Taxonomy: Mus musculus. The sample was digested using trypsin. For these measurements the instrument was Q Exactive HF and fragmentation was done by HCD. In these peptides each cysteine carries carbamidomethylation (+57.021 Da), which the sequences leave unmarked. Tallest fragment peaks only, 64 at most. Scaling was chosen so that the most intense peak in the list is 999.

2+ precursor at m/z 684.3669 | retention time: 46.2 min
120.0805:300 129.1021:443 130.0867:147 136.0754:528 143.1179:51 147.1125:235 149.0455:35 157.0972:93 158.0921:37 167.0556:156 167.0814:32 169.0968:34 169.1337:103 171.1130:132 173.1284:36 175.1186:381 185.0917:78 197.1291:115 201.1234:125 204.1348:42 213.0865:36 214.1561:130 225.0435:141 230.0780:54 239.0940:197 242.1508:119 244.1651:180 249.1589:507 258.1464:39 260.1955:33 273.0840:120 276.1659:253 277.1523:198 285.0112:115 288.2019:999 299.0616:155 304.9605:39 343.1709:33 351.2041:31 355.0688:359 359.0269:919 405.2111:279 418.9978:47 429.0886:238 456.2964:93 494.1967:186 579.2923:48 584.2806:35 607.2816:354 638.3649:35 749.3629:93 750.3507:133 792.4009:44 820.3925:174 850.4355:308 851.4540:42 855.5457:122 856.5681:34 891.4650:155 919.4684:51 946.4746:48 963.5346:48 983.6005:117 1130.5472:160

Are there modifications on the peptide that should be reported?
No, nothing to report.

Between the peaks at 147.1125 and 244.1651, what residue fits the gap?
The match is proline (P): gap 97.0526, residue mass 97.0528.

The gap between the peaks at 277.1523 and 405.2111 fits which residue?
The separation is 128.0588, consistent with glutamine (Q) at residue mass 128.0586.

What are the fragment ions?
y1-H2O (129.1021) | y1-NH3 (130.0867) | Y immonium (136.0754) | y1 (147.1125) | y2 (244.1651) | a2 (249.1589) | b2 (277.1523) | b3 (405.2111) | internal PDSHG (494.1967) | internal PDSHGI (607.2816) | y6 (638.3649) | y8 (850.4355) | y9 (963.5346)

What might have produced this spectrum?
YIQIPDSHGIPK
Assignment confidence: 95%

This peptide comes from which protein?
Protein TASOR 2 (Tasor2, Q5DTT3), residues 1871 to 1882.